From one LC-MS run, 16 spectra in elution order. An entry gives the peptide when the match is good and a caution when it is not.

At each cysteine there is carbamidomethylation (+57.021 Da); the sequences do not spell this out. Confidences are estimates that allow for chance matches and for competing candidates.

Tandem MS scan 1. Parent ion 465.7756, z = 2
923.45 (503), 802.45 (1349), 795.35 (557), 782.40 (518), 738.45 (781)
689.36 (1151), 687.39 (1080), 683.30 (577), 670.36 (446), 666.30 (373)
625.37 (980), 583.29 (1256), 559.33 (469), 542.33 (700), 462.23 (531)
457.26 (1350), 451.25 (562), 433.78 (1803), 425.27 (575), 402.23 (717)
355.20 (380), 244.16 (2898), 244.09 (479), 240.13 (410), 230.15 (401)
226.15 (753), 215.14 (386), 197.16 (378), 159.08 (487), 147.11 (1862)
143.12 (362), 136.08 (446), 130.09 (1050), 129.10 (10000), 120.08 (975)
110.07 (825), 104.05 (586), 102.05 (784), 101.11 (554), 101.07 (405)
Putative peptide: KLM(+15.99)GLQPK (confidence 90%); alternatively KLM(+15.99)GIQPK (confidence 10%)
Modifications: oxidation on M3
Mass error: -0.2 ppm
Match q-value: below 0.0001
Stretches of unproven order: G4-L5
Interpreted peaks (first sequence):
- 147.11: y1
- 244.16: y2
- 542.33: y5
- 689.36: y6
- 802.45: y7
- 559.33: b5
- 687.39: b6
- 129.10: y1-H2O
- 130.09: y1-NH3
- 226.15: y2-H2O
- 355.20: y3-NH3
- 625.37: y6-CH4SO
- 738.45: y7-CH4SO
- 670.36: b6-NH3
- 101.11: a1
- 433.78: p-CH4SO^2
- 457.26: p-NH3^2
- 101.07: immonium Q
- 104.05: immonium M

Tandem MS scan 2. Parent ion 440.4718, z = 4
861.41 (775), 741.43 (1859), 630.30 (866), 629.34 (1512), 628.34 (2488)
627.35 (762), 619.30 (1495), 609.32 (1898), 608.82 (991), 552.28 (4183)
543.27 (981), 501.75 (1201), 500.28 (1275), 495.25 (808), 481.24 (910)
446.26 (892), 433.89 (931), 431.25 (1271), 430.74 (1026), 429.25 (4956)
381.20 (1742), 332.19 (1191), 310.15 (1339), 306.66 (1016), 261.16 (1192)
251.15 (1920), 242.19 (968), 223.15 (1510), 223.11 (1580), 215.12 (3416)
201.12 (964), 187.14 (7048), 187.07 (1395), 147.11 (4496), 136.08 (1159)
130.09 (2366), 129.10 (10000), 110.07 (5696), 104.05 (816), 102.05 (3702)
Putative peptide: KAEKVDMEAAGEAPANK (confidence 90%)
Modifications: none
Mass error: -2.1 ppm
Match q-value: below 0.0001
Stretches of unproven order: K1-A9, A10-G11
Interpreted peaks:
- 147.11: y1
- 261.16: y2
- 332.19: y3
- 429.25: y4
- 215.12: y4^2
- 500.28: y5
- 629.34: y6
- 501.75: b9^2
- 630.30: b12^2
- 129.10: y1-H2O
- 130.09: y1-NH3
- 306.66: y6-NH3^2
- 102.05: immonium E
- 104.05: immonium M

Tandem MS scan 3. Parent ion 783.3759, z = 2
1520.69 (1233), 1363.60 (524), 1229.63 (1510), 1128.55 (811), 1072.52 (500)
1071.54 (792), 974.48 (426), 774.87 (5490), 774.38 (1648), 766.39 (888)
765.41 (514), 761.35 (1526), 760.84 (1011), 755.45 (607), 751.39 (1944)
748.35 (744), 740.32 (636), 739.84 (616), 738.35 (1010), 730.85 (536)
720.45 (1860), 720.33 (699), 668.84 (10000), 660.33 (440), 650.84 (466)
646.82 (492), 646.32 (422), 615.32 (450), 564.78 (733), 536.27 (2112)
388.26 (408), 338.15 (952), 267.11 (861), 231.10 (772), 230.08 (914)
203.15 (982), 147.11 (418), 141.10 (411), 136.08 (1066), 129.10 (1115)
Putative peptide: EVTEAFKAANNDEK (confidence 60%)
Interpreted peaks:
- 147.11: y1
- 761.35: y7
- 129.10: y1-H2O
- 774.38: p-H2O^2
- 774.87: p-NH3^2

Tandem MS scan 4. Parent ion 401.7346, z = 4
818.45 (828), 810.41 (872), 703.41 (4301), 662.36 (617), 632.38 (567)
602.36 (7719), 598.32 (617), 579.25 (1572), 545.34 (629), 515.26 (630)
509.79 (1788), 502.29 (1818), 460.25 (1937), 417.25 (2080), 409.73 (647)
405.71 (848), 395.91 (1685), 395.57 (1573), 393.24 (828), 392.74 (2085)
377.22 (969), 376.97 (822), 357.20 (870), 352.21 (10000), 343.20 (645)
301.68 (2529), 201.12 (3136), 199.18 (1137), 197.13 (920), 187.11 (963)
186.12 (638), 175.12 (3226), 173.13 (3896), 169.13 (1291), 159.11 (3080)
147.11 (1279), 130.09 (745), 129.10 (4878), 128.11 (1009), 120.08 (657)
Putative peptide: VPVLKGTVPHEQTAK (confidence 90%)
Modifications: none
Mass error: -0.0 ppm
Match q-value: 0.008
Stretches of unproven order: V3-L4, K5-V8, P9-A14
Interpreted peaks:
- 147.11: y1
- 810.41: y7
- 405.71: y7^2
- 598.32: y11^2
- 502.29: y14^3
- 376.97: y14^4
- 197.13: b2
- 129.10: y1-H2O
- 130.09: y1-NH3
- 201.12: y2-NH3
- 169.13: a2
- 377.22: y14^4+i

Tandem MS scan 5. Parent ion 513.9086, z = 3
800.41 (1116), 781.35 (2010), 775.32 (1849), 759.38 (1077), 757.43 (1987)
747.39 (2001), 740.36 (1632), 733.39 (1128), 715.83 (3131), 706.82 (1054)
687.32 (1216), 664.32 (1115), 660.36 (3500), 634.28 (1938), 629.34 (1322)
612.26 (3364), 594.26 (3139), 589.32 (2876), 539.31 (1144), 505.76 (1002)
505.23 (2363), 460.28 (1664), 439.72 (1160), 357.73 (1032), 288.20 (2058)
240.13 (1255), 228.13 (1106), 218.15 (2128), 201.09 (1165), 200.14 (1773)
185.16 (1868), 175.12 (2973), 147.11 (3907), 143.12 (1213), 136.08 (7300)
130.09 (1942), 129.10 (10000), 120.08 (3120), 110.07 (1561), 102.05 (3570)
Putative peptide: EGAEKDYSAEELAK (confidence 90%)
Modifications: none
Mass error: -3.9 ppm
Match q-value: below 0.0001
Stretches of unproven order: E1-Y7, E11-L12
Interpreted peaks:
- 147.11: y1
- 218.15: y2
- 460.28: y4
- 589.32: y5
- 660.36: y6
- 747.39: y7
- 129.10: y1-H2O
- 130.09: y1-NH3
- 200.14: y2-H2O
- 612.26: b6-H2O
- 775.32: b7-H2O
- 102.05: a1
- 136.08: immonium Y

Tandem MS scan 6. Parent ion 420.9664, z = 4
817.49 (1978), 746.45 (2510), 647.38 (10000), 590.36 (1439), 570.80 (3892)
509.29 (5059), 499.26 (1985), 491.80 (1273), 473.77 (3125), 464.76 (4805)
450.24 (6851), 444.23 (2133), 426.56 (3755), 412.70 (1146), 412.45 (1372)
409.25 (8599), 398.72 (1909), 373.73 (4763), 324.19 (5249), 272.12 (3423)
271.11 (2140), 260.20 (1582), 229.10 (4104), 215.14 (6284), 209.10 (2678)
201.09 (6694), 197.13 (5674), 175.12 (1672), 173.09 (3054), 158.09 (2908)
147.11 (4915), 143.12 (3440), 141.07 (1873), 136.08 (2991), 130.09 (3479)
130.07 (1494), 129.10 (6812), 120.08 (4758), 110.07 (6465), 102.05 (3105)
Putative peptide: NAFAHSSGIHQDGVLK (confidence 90%)
Modifications: none
Mass error: -0.9 ppm
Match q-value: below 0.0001
Stretches of unproven order: N1-A2, S6-I9, H10-V14
Interpreted peaks:
- 147.11: y1
- 260.20: y2
- 398.72: y7^2
- 570.80: y11^2
- 426.56: y12^3
- 450.24: y13^3
- 499.26: y14^3
- 129.10: y1-H2O
- 130.09: y1-NH3
- 158.09: a2
- 272.12: internal-DGV
- 110.07: immonium H
- 120.08: immonium F
Likely also present: ELAEAVGSTVKR/3 at m/z 420.57, with y1 175.12, y5 590.36, y6 647.38, y7 746.45, y8 817.49

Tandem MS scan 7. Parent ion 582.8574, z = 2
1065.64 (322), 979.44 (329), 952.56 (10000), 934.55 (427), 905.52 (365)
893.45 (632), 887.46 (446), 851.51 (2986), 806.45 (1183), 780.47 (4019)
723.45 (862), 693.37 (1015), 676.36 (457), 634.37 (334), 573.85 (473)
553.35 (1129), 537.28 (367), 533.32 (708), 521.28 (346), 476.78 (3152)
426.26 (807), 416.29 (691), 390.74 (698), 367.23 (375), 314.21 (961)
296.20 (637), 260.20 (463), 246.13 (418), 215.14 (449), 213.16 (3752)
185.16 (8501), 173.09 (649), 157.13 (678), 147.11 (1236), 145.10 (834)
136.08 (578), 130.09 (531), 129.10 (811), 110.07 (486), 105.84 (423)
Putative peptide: VITAGGIHGVIK (confidence 99%)
Modifications: none
Mass error: -2.1 ppm
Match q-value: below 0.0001
Stretches of unproven order: G6-I7
Interpreted peaks:
- 147.11: y1
- 260.20: y2
- 416.29: y4
- 553.35: y5
- 723.45: y7
- 780.47: y8
- 390.74: y8^2
- 851.51: y9
- 426.26: y9^2
- 952.56: y10
- 476.78: y10^2
- 1065.64: y11
- 533.32: y11^2
- 213.16: b2
- 314.21: b3
- 806.45: b9
- 905.52: b10
- 129.10: y1-H2O
- 130.09: y1-NH3
- 934.55: y10-H2O
- 296.20: b3-H2O
- 367.23: b4-H2O
- 185.16: a2
- 145.10: internal-TA-CO
- 173.09: internal-TA
- 215.14: internal-IT
- 110.07: immonium H

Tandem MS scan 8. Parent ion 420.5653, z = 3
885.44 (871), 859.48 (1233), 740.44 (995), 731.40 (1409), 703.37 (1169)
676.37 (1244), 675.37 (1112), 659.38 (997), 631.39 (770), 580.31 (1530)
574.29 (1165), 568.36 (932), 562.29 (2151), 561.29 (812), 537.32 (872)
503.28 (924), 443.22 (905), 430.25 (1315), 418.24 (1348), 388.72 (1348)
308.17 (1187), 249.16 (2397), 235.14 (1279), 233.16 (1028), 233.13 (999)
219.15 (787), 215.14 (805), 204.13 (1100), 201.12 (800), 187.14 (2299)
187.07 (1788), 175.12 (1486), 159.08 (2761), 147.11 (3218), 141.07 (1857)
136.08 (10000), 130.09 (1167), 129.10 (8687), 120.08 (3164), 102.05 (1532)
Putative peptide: GETIKDLDAAVK (confidence 90%)
Modifications: none
Mass error: -2.2 ppm
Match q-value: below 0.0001
Stretches of unproven order: G1-E2, T3-I4, D6-L7, D8-V11
Interpreted peaks:
- 147.11: y1
- 503.28: y5
- 731.40: y7
- 859.48: y8
- 430.25: y8^2
- 537.32: y10^2
- 187.07: b2
- 129.10: y1-H2O
- 130.09: y1-NH3
- 159.08: a2
- 102.05: immonium E

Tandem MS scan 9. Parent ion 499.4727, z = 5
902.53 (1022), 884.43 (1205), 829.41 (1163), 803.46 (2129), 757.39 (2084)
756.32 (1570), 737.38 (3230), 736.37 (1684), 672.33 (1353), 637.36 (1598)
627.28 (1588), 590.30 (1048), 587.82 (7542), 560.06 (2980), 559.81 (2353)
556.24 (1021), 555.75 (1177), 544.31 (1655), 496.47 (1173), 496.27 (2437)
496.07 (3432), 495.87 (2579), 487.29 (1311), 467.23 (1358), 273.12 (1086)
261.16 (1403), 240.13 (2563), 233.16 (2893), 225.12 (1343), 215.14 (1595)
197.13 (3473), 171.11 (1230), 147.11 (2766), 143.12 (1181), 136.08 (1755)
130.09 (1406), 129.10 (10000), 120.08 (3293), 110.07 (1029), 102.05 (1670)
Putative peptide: EKPLKGEVVAVGHGTKDEEMVLK (confidence 60%)
Interpreted peaks:
- 147.11: y1
- 672.33: y12^2
- 757.39: y14^2
- 544.31: b16^3
- 129.10: y1-H2O
- 130.09: y1-NH3
- 240.13: b2-H2O
- 102.05: a1
- 495.87: p-H2O^5
- 496.07: p-NH3^5
- 110.07: immonium H
- 496.27: p-NH3^5+i
- 496.47: p-NH3^5+2i

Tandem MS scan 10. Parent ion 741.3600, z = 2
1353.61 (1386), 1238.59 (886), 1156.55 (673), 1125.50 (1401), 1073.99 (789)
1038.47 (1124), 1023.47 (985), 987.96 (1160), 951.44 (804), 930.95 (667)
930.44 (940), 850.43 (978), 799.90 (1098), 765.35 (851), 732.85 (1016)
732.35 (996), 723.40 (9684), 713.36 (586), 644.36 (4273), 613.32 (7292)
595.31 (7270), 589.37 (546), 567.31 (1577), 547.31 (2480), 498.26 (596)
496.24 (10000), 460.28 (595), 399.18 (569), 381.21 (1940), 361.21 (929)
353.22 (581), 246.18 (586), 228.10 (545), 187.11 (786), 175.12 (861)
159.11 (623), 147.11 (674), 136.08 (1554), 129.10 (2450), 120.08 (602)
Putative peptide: KDLSSWTECLSR (confidence 90%)
Modifications: only the fixed ones
Mass error: +5.0 ppm
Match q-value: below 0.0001
Stretches of unproven order: T7-S11
Interpreted peaks:
- 175.12: y1
- 765.35: y6
- 951.44: y7
- 1038.47: y8
- 1125.50: y9
- 1238.59: y10
- 1353.61: y11
- 732.35: p-H2O^2
- 732.85: p-NH3^2

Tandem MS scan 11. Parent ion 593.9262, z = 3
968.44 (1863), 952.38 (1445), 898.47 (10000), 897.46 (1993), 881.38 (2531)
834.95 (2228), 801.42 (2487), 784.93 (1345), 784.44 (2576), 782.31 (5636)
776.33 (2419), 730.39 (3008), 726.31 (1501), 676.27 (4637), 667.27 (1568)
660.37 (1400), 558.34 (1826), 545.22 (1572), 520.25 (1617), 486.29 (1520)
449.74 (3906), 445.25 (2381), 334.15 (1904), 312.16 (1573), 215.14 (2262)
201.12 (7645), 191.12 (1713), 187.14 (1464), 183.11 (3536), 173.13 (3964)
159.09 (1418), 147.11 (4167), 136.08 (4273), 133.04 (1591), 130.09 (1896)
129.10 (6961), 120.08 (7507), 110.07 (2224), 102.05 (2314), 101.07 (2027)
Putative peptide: EVTVFDHTCDDWQK (confidence 90%)
Modifications: only the fixed ones
Mass error: -0.1 ppm
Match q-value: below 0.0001
Stretches of unproven order: E1-V2, T3-V4, F5-D6, T8-Q13
Interpreted peaks:
- 147.11: y1
- 952.38: y7
- 545.22: y8^2
- 676.27: y10^2
- 776.33: y12^2
- 129.10: y1-H2O
- 130.09: y1-NH3
- 667.27: y10-H2O^2
- 312.16: b3-H2O
- 102.05: a1
- 201.12: a2
- 101.07: immonium Q
- 110.07: immonium H
- 120.08: immonium F
- 133.04: immonium C(cam)
- 159.09: immonium W
Likely also present: HLGPDM(+15.99)DVPAGDIGVGGR/3 at m/z 593.62, with y5 445.25, b5 520.25, y6 558.34, y8 730.39, b7 782.31, y9 801.42, b8 881.38, y10 898.47

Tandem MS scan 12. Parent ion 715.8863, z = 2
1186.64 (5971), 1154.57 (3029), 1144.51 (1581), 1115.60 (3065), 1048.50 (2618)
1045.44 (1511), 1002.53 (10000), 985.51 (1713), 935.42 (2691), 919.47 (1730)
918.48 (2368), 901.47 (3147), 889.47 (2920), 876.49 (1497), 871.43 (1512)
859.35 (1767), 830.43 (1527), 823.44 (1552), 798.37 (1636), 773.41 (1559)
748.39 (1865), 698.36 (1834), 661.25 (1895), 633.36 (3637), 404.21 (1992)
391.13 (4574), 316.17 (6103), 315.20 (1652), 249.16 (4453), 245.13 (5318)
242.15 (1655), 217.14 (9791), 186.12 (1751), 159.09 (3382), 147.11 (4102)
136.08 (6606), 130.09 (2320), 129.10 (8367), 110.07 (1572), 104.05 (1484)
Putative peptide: MIAITANQAIGAKE (confidence 90%)
Modifications: none
Mass error: -1.3 ppm
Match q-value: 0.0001
Stretches of unproven order: M1-I2, N7-I10, G11-E14
Interpreted peaks:
- 404.21: y4
- 830.43: y8
- 901.47: y9
- 1002.53: y10
- 1115.60: y11
- 1186.64: y12
- 245.13: b2
- 316.17: b3
- 698.36: b7-NH3
- 217.14: a2
- 242.15: internal-AIG
- 104.05: immonium M
Likely also present: YIDYKDPEFLK/2 at m/z 715.86, with y1 147.11, y5 633.36, y6 748.39, b6 798.37, y9 1154.57

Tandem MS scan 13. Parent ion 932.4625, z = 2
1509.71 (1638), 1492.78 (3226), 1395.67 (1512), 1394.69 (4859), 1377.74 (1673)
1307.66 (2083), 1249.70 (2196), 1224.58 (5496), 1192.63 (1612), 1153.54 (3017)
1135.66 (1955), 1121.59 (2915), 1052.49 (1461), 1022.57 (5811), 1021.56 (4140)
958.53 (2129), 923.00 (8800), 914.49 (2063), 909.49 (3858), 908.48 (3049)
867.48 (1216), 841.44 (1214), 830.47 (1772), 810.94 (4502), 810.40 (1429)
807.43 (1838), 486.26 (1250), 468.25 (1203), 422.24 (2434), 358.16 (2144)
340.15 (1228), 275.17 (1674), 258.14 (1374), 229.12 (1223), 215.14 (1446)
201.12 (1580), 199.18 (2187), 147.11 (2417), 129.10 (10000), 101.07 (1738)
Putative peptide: LIQDGIATCEVLDTTSK (confidence 90%)
Modifications: only the fixed ones
Mass error: -10.2 ppm
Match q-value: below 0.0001
Stretches of unproven order: L1-Q3, G5-I6, C9-S16
Interpreted peaks:
- 147.11: y1
- 1052.49: y9
- 1153.54: y10
- 1224.58: y11
- 1394.69: y13
- 1509.71: y14
- 129.10: y1-H2O
- 199.18: a2
- 101.07: immonium Q
Likely also present: ELKDQNILTNTGLFQK/2 at m/z 931.50, with y2 275.17, y3 422.24, b4 486.26, y7 807.43, b7 841.44, y8 908.48, y9 1021.56

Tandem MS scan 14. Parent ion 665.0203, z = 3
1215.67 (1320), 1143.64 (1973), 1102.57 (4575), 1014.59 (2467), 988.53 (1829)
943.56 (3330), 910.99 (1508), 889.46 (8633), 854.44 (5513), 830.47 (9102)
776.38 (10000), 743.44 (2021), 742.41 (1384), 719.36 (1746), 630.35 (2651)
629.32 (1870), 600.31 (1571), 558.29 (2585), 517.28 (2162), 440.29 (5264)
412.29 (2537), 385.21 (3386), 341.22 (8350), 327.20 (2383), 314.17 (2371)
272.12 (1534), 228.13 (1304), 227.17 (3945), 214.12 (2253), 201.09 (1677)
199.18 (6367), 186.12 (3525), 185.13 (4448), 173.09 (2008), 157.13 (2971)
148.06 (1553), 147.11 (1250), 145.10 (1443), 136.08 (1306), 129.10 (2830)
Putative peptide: ATISEDYQNLKEIVLEK (confidence 60%)
Interpreted peaks:
- 147.11: y1
- 854.44: y14^2
- 910.99: y15^2
- 173.09: b2
- 129.10: y1-H2O
- 145.10: a2
- 136.08: immonium Y
Likely also present: IAEAISLINEVR/2 at m/z 664.38, with b2 185.13, b3 314.17, b4 385.21, y5 630.35, y6 743.44, y7 830.47, y8 943.56, y9 1014.59, y10 1143.64

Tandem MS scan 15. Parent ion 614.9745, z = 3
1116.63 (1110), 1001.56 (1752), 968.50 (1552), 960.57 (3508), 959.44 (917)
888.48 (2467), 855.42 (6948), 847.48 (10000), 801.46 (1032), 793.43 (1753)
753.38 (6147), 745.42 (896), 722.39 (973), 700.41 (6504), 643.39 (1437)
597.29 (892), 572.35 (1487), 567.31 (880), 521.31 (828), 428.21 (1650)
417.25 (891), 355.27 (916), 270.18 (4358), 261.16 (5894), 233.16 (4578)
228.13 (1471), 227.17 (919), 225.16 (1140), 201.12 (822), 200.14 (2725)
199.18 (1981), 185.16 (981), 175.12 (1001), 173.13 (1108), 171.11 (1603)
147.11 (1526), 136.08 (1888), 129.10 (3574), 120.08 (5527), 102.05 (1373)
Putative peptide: LLGADTGFDSIGEFTTAK (confidence 60%)
Interpreted peaks:
- 147.11: y1
- 567.31: y5
- 753.38: y7
- 227.17: b2
- 129.10: y1-H2O
- 200.14: y2-H2O
- 201.12: y2-NH3
- 959.44: b10-H2O
- 199.18: a2
- 102.05: immonium E
- 120.08: immonium F
Likely also present: IGVIFGAGIGGIR/2 at m/z 615.37, with b2 171.11, y1 175.12, b3 270.18, y6 572.35, y7 643.39, y8 700.41, y9 847.48, y10 960.57

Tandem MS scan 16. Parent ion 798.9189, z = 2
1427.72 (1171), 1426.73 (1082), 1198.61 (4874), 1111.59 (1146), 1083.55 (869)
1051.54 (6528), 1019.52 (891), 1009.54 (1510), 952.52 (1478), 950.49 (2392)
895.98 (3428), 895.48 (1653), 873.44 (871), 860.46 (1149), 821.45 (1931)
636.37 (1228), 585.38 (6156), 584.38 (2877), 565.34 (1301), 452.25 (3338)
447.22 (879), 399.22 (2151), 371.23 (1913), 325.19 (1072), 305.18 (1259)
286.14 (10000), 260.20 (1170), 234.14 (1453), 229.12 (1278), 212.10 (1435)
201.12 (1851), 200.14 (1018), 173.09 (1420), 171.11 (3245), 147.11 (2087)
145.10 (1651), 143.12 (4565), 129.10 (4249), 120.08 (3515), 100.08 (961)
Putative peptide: AVDLFTENAAIFASK (confidence 99%)
Modifications: none
Mass error: +2.3 ppm
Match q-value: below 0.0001
Stretches of unproven order: A1-V2, N8-A9
Interpreted peaks:
- 147.11: y1
- 234.14: y2
- 305.18: y3
- 452.25: y4
- 565.34: y5
- 636.37: y6
- 821.45: y8
- 950.49: y9
- 1051.54: y10
- 1198.61: y11
- 1426.73: y13
- 171.11: b2
- 286.14: b3
- 399.22: b4
- 129.10: y1-H2O
- 143.12: a2
- 371.23: a4
- 201.12: internal-DL-CO
- 229.12: internal-DL
- 120.08: immonium F
- 1427.72: y13+i

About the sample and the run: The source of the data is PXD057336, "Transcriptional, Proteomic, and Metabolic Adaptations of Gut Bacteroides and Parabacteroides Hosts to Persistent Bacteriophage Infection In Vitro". Digest: trypsin. The fragmentation method was HCD, and the measurements were made on Orbitrap Exploris 480.